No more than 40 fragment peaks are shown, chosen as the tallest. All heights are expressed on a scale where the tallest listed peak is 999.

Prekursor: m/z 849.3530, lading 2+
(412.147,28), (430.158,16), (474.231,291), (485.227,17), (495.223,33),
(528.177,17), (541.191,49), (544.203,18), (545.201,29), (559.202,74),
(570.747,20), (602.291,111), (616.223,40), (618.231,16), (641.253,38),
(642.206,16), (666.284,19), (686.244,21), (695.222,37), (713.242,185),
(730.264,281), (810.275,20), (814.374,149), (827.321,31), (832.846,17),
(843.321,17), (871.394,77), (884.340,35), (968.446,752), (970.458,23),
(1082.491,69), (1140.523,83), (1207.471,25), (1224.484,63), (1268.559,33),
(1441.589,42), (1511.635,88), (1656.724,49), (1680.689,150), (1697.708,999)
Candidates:
#1 GEAGDEGNPGPDGAP[Oxidation]GER | more likely than not, 70%
Neutral mass: 1696.691 Da
Interpreted peaks:
474.231,y4
602.291,y6
814.374,y8
871.394,y9
968.446,y10
1082.491,y11
1268.559,y13
1511.635,y16
430.158,b5
559.202,b6
616.223,b7
730.264,b8
827.321,b9
884.340,b10
1224.484,b14
412.147,b5-18
541.191,b6-18
713.242,b8-17
1697.708,precursor
495.223,int. PGPDGA

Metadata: Taxonomy: Homo sapiens. The peptides result from digestion with trypsin. Instrument for these spectra: timsTOF Pro. Note that fragments of known charge are reported as if singly charged.